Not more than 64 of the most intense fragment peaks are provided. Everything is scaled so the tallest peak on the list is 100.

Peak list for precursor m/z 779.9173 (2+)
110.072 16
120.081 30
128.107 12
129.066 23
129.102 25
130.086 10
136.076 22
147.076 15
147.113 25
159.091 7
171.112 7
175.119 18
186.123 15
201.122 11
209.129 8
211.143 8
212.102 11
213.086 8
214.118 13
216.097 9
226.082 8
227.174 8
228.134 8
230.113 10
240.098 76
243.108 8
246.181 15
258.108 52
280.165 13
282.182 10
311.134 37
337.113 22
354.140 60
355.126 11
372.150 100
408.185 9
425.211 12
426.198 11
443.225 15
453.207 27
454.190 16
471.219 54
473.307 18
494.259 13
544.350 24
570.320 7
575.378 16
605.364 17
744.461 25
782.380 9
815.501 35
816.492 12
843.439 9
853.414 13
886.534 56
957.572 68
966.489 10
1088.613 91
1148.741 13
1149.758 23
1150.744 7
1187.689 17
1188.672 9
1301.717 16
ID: [+42.0106]-SQNVMAAASIANIVK
Confidence in the match: 65%
Measured neutral mass: 1557.820 Da
Interpreted peaks:
110.072 16 ?
120.081 30 ?
128.107 12 ?
129.066 23 ?
129.102 25 y1-18
130.086 10 y1-17
136.076 22 ?
147.076 15 ?
147.113 25 y1
159.091 7 ?
171.112 7 ?
175.119 18 ?
186.123 15 int NV-28
201.122 11 int SI
209.129 8 ?
211.143 8 ?
212.102 11 ?
213.086 8 ?
214.118 13 int NV
216.097 9 ?
226.082 8 ?
227.174 8 ?
228.134 8 int NI
230.113 10 a2
240.098 76 b2-18
243.108 8 int QN
246.181 15 y2
258.108 52 b2
280.165 13 ?
282.182 10 ?
311.134 37 ?
337.113 22 ?
354.140 60 b3-18
355.126 11 b3-17
372.150 100 b3
408.185 9 ?
425.211 12 ?
426.198 11 ?
443.225 15 a4
453.207 27 b4-18
454.190 16 b4-17
471.219 54 b4
473.307 18 y4
494.259 13 ?
544.350 24 y5
570.320 7 ?
575.378 16 ?
605.364 17 ?
744.461 25 y7
782.380 9 ?
815.501 35 y8
816.492 12 ?
843.439 9 ?
853.414 13 ?
886.534 56 y9
957.572 68 y10
966.489 10 ?
1088.613 91 y11
1148.741 13 ?
1149.758 23 ?
1150.744 7 ?
1187.689 17 y12
1188.672 9 ?
1301.717 16 y13

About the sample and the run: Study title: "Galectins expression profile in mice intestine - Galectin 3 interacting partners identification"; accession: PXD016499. The origin of the sample is Mus musculus. The sample was digested using trypsin. Peptide fragmentation: HCD.